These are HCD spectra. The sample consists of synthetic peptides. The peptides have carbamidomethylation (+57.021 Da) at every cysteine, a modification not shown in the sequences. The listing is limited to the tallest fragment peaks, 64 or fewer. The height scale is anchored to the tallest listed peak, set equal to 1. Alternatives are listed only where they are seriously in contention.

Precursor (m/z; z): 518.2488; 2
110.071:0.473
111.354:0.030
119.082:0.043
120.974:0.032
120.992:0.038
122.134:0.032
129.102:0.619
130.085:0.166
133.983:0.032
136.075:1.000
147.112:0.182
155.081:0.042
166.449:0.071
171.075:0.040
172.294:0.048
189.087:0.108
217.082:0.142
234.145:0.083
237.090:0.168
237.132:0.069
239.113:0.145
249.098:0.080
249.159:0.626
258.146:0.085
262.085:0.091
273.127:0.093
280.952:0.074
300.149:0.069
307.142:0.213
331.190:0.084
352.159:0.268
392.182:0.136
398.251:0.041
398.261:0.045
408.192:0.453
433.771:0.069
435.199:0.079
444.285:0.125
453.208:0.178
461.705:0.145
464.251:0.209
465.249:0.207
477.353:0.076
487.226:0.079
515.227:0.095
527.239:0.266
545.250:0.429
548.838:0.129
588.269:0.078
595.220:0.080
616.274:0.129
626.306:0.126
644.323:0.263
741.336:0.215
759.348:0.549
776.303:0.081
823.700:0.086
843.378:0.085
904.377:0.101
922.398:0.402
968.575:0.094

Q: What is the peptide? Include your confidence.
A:
1) IYDVHTCK (0.99)

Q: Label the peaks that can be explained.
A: 110.071: imm(H) | 129.102: y(1)-H2O | 130.085: y(1)-NH3 | 136.075: imm(Y) | 147.112: y(1) | 237.132: int VH | 239.113: int HT | 249.159: a(2) | 262.085: int TC | 273.127: y(4) 2+ | 307.142: y(2) | 352.159: int DVH | 392.182: b(3) | 408.192: y(3) | 453.208: int DVHT | 461.705: y(7) 2+ | 515.227: int YDVH | 527.239: y(4)-H2O | 545.250: y(4) | 626.306: y(5)-H2O | 644.323: y(5) | 741.336: y(6)-H2O | 759.348: y(6) | 922.398: y(7)